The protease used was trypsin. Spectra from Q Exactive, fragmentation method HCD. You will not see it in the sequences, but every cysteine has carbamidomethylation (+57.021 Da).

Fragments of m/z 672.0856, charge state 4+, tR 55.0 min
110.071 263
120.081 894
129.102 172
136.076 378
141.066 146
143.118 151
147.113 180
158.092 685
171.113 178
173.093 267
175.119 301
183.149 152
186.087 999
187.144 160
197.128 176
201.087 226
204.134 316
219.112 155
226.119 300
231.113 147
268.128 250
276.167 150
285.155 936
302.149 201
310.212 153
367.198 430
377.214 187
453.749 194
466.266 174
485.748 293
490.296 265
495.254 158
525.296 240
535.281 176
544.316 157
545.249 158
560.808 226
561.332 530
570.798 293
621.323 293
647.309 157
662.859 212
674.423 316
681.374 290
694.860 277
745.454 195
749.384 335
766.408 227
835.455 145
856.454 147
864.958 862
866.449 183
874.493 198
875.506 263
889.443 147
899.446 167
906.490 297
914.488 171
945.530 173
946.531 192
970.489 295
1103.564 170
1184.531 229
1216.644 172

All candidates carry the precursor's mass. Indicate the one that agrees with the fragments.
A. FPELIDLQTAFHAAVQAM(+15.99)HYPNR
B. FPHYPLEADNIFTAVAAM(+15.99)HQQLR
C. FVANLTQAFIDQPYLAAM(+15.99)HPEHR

FPHYPLEADNIFTAVAAM(+15.99)HQQLR, labeled B.

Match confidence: 0.99
Peak annotations: immonium H 110.071; immonium F 120.081; immonium Y 136.076; y(1)-NH3 158.092; y(1) 175.119; y(8)-CH4SO^2 453.749; y(8)^2 485.748; y(9)^2 535.281; y(4) 544.316; b(4) 545.249; y(10)^2 570.798; y(11)^2 621.323; y(12)-CH4SO^2 662.859; y(5) 681.374; y(12)^2 694.860; y(7)-CH4SO 835.455; y(7) 899.446; y(8)-CH4SO 906.490; y(8) 970.489; b(10) 1184.531